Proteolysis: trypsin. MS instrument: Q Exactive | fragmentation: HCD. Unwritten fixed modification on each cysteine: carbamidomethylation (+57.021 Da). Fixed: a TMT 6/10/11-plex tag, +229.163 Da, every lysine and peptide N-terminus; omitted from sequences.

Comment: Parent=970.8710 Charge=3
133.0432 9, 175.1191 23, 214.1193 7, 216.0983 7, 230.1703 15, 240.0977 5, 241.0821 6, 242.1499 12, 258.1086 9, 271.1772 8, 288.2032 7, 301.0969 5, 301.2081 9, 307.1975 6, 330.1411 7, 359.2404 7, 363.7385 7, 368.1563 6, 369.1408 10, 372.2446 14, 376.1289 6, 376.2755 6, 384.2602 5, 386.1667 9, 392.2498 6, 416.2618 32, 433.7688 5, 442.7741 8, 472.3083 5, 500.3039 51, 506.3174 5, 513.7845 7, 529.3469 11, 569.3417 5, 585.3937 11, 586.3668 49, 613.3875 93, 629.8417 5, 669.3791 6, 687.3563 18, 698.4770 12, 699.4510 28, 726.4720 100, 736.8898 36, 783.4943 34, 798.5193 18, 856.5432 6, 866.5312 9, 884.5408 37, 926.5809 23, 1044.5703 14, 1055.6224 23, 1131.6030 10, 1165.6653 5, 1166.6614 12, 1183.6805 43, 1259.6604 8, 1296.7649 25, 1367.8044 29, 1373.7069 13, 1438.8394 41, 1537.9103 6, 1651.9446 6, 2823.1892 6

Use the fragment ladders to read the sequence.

The precursor ion (m/z 970.8710, charge 3+) has a neutral mass of 2909.591 Da.

The y-ion series, read from the C-terminus, with a start of 19.018 (water plus a proton):
y1 175.1191: +156.1013 = R
y2 288.2032: +113.0841 = L/I
y3 359.2404: +71.0372 = A
y4 416.2618: +57.0214 = G
y5 529.3469: +113.0851 = L/I
y6 586.3668: +57.0199 = G
y7 699.4510: +113.0842 = L/I
y8 798.5193: +99.0683 = V
y9 926.5809: +128.0616 = Q
y10 1055.6224: +129.0415 = E
y11 1183.6805: +128.0581 = Q
y12 1296.7649: +113.0844 = L/I
y13 1367.8044: +71.0395 = A
y14 1438.8394: +71.0350 = A
y15 1537.9103: +99.0709 = V
y16 1651.9446: +114.0343 = N
From the end of the y ladder to the whole peptide (MH+): 1258.65 = residues not identified by this step

b ladder (N-terminus first), start = proton (1.007):
b1 301.2081: +300.2008 = A with the terminal +229.16
b2 372.2446: +71.0365 = A
b3 500.3039: +128.0593 = Q
b4 613.3875: +113.0836 = L/I
b5 726.4720: +113.0845 = L/I
b6 783.4943: +57.0223 = G
b7 884.5408: +101.0465 = T
b8 1044.5703: +160.0295 = C(+57.02)
b9 1131.6030: +87.0327 = S
b10 1259.6604: +128.0574 = Q
b11 1373.7069: +114.0465 = N

With a calculated mass of 2909.596 Da, AAQLIGTCSQNVAAIQEQVLGLGALR is the matched peptide. These steps cannot tell L from I.

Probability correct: 99%
Assignments:
175.12: y1+
288.20: y2+
359.24: y3+
416.26: y4+
529.35: y5+
586.37: y6+
699.45: y7+
798.52: y8+
926.58: y9+
1055.62: y10+
1183.68: y11+
1296.76: y12+
1367.80: y13+
1438.84: y14+
1537.91: y15+
1651.94: y16+
301.21: b1+
372.24: b2+
500.30: b3+
613.39: b4+
726.47: b5+
783.49: b6+
884.54: b7+
1044.57: b8+
1131.60: b9+
1259.66: b10+
1373.71: b11+
271.18: y2-NH3+
569.34: y6-NH3+
1165.67: y11-H2O+
1166.66: y11-NH3+
866.53: b7-H2O+
472.31: a3+
585.39: a4+
698.48: a5+
856.54: a7+
214.12: NV internal
216.10: SQ internal
240.10: QE-H2O internal
242.15: QL internal
258.11: QE internal
330.14: SQN internal
368.16: QEQ-H2O internal
376.13: CSQ internal
386.17: QEQ internal
133.04: imm C(cam)
230.17: cleaved tag